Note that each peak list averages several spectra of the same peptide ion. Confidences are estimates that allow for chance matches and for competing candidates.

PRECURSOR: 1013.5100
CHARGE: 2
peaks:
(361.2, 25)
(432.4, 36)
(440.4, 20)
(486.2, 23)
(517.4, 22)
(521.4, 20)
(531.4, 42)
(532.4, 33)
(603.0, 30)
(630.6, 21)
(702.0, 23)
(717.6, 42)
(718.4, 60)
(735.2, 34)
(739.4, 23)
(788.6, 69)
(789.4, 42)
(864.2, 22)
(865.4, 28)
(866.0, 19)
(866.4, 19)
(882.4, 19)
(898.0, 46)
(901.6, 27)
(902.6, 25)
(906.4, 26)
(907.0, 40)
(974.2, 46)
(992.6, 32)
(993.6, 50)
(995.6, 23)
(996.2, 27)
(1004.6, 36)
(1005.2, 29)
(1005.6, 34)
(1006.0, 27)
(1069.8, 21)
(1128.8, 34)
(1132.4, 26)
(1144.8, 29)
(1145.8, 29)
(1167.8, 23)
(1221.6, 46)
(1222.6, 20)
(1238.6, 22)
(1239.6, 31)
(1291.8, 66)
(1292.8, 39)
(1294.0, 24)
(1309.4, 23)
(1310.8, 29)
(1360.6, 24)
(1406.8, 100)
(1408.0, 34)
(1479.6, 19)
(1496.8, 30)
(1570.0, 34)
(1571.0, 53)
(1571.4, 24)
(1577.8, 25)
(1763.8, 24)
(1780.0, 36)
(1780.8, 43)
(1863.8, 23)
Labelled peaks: 361.2 is y(3), 432.4 is y(4), 531.4 is y(5), 630.6 is y(6), 717.6 is y(7), 788.6 is y(8), 901.6 is y(9), 1144.8 is y(11), 1291.8 is y(12), 1406.8 is y(13), 1570.0 is y(14), 906.4 is y(16)^2, 882.4 is b(7), 1238.6 is b(10), 440.4 is b(4)-NH3, 718.4 is b(6)-NH3, 865.4 is b(7)-NH3, 1221.6 is b(10)-NH3, 1577.8 is b(14)-NH3, 1004.6 is precursor-H2O^2, 789.4 is y(8) iso1, 1222.6 is b(10)-NH3 iso1, 1292.8 is y(12) iso1, 1408.0 is y(13) iso1
Best hit: VDNQYDFQDIASVVALTK - confident, 99%
Elemental formula: C90H140N22O31
Calculated monoisotopic mass: 2025.0055 Da
Share of listed intensity explained: 44%
Order taken from the database: V1-D2, N3-Q4, Q8-D9, L16-K18

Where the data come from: Sample organism: Danio rerio. Fragmentation | CID. The fragment scans are low resolution (about ±0.5 m/z).